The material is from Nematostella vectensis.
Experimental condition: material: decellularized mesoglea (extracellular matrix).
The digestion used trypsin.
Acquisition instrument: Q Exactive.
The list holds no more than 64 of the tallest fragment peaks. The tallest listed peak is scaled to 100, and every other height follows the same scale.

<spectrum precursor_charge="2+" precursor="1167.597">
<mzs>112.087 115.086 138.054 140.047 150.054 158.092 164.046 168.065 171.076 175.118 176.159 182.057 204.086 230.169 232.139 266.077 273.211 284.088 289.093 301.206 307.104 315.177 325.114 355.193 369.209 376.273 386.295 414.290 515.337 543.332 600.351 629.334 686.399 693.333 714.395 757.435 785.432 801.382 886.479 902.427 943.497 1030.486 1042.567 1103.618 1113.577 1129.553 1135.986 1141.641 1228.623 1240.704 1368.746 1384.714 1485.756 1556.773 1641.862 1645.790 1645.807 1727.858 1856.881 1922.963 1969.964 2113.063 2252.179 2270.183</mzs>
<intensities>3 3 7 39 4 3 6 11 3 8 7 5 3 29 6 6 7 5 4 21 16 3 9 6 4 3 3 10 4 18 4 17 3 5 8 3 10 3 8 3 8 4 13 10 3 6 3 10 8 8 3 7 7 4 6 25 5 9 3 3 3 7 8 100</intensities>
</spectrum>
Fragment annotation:
  175.118 y1 +R
  232.139 y2 +G
  693.333 y6
  301.206 b1 +(+229.16)-A
  414.290 b2 +L
  543.332 b3 +E
  600.351 b4 +G
  714.395 b5 +N
  785.432 b6 +A
  886.479 b7 +T
  943.497 b8 +G
  1042.567 b9 +V
  1141.641 b10 +V
  1240.704 b11 +V
  1641.862 b15
  158.092 y1-NH3
  315.177 y3-CH4SO
  629.334 y6-CH4SO
  801.382 y8-CH4SO
  902.427 y9-CH4SO
  1030.486 y10-CH4SO
  1129.553 y11-CH4SO
  1228.623 y12-CH4SO
  1384.714 y14-CH4SO
  1485.756 y15-CH4SO
  1727.858 y18-CH4SO
  273.211 a1
  386.295 a2
  515.337 a3
  686.399 a5
  757.435 a6
  112.087 Imm-R-NH3
  230.169 cleaved tag
Candidate: (+229.16)-ALEGNATGVVVQTGDNTVM(+15.99)GR
ID confidence: confident
Modifications: a TMT 6/10/11-plex tag on the N-terminus and oxidation on M19
Matched intensity: 45%
Cleavages seen: 14 of 20
Peptide ends: one end was not made by the enzyme